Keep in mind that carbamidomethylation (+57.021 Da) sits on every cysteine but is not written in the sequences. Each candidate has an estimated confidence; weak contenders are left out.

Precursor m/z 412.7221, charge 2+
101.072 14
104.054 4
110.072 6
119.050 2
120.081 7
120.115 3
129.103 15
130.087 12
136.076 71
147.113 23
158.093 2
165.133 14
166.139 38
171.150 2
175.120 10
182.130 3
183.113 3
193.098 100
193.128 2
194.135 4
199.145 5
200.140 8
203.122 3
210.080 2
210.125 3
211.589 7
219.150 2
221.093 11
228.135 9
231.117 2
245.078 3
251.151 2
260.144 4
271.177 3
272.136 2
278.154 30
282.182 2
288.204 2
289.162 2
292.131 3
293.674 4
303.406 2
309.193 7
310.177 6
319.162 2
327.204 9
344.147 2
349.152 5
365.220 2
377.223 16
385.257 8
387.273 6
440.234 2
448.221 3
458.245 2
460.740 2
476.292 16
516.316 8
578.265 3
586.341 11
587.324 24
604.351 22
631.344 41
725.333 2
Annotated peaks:
y1 +K: 147.11
y2 +M: 278.15
y3 +V: 377.22
y4 +V: 476.29
y5 +Q: 604.35
b2 +GY: 221.09
b3 +Q: 349.15
b4 +V: 448.22
y1-H2O: 129.10
y1-NH3: 130.09
y2-H2O: 260.14
y5-NH3: 587.32
a2: 193.10
VV-CO internal: 171.15
VV internal: 199.15
QV-CO internal: 200.14
VM-CO internal: 203.12
QV internal: 228.14
VM internal: 231.12
YQ internal: 292.13
QVV internal: 327.20
QVVM internal: 458.25
immonium Q: 101.07
immonium M: 104.05
immonium Y: 136.08
Sequence: GYQVVMK (near certain, 99%)
Mods: none
Formula: C37H61N9O10S
Theoretical neutral mass: 823.4262 Da
Precursor mass error: +4.2 ppm
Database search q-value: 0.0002
Species: Drosophila melanogaster
Precursor neutral mass: 823.430 Da

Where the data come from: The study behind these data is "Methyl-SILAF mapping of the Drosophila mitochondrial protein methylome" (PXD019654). The sample material stems from Drosophila melanogaster. Proteins were proteolysed with trypsin. Fragmentation mode: HCD.